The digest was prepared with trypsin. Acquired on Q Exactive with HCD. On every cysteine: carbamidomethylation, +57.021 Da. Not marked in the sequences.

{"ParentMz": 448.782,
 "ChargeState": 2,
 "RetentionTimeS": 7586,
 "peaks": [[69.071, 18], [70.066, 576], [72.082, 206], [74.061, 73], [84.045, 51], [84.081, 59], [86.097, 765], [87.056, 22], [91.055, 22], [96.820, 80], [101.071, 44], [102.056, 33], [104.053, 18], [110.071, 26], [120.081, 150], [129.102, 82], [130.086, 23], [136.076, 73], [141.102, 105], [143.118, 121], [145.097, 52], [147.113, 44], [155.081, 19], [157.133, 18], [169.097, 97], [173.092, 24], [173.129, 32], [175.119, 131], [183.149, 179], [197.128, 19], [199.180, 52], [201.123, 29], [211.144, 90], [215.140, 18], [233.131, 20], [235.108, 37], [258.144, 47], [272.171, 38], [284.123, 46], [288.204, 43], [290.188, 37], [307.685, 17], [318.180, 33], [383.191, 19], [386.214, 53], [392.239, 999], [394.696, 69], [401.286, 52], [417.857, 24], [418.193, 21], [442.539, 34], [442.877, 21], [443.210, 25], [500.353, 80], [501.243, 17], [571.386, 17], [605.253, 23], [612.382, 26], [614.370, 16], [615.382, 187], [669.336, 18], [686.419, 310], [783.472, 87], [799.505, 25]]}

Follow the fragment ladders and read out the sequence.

The neutral mass calculated from the precursor m/z 448.782 and charge 2+ is 895.549 Da.

For the y series, read from the C-terminus and start from water plus a proton (19.018):
y1 175.119: +156.101 = R
y2 288.204: +113.085 = L/I
y3 401.286: +113.082 = L/I
y4 500.353: +99.067 = V
y5 615.382: +115.029 = D
y6 686.419: +71.037 = A
y7 783.472: +97.053 = P
How far from the last y ion to MH+? 113.08 = L/I

This spectrum was matched to LPADVLLR, which has a computed mass of 895.549 Da. Note that the steps do not separate L from I.

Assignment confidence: 99%
What each peak is: immonium P (70.066), immonium V (72.082), immonium L/I (86.097), internal-PA-CO (141.102), internal-PA (169.097), y1 (175.119), a2 (183.149), b2 (211.144), internal-PAD (284.123), y2 (288.204), internal-PADV (383.191), y7^2+ (392.239), y3 (401.286), y4 (500.353), y5 (615.382), y6 (686.419), y7 (783.472)